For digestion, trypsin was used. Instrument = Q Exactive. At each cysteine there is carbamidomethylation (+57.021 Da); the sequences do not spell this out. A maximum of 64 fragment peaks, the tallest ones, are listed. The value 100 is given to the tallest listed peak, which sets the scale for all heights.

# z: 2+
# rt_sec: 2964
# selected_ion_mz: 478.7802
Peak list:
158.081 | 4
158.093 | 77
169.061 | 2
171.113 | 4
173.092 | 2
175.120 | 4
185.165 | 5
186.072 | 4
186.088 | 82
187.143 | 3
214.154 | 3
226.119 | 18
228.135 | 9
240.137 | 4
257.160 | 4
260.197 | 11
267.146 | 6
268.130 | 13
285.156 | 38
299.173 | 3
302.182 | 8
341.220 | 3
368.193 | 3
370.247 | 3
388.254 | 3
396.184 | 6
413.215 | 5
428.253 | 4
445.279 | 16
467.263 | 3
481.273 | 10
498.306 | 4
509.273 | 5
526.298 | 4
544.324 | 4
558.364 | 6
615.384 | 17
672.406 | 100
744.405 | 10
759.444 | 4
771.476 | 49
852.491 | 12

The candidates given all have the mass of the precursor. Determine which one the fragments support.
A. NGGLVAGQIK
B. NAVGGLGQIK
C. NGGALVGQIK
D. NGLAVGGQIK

NAVGGLGQIK (B). The matched b and y ions number 4 for A, 9 for B, 4 for C and 5 for D.

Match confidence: very high
Identified fragments:
158.093  a2
169.061  b2-NH3
171.113  int. AV
186.088  b2
228.135  int. AVG
257.160  a3
260.197  y2
267.146  b3-H2O
268.130  b3-NH3
285.156  b3
299.173  int. LGQ
370.247  y3-H2O
388.254  y3
428.253  y4-NH3
445.279  y4
558.364  y5
615.384  y6
672.406  y7
771.476  y8